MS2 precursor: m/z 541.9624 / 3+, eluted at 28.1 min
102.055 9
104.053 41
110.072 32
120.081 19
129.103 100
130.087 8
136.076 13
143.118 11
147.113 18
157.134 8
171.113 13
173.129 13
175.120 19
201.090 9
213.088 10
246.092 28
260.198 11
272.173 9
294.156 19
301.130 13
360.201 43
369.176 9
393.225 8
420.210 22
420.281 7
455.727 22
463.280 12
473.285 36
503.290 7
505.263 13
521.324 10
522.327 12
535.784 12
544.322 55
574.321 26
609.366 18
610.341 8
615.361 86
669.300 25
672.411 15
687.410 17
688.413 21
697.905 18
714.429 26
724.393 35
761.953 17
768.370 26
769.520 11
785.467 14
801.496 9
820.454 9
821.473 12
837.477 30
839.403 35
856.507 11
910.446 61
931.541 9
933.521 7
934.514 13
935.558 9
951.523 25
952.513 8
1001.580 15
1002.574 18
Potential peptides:
#1 YHPAEAVAAVAALGQR (almost certain)
Elemental formula: C72H114N22O21 | Monoisotopic mass: 1622.8529 Da | Precursor mass error: +7.7 ppm | Cleavages seen: 10 of 15 | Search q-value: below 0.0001 | Protein match: Pyridoxal phosphate homeostasis protein (DVU_0051, Q72G12) | Position in protein: 38-53 | Organism: Nitratidesulfovibrio vulgaris | Order not shown by the fragments: Y1-H2, P3-A6, G14-Q15
Annotation:
mz,ion
102.055,E immonium
110.072,H immonium
136.076,Y immonium
143.118,AV-CO internal
171.113,AV internal
175.120,y1
201.090,AE internal
301.130,b2
360.201,y3
369.176,PAEA internal
420.210,b8^2
455.727,b9^2
473.285,y4
505.263,b10^2
544.322,y5
615.361,y6
669.300,b6
714.429,y7
768.370,b7
785.467,y8
839.403,b8
856.507,y9
910.446,b9

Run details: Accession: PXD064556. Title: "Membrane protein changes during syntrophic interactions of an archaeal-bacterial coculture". The study's record names Nitratidesulfovibrio vulgaris str. Hildenborough and Methanococcus maripaludis S2. Protease used: trypsin. Mass spectrometer Orbitrap Exploris 480, fragmentation HCD.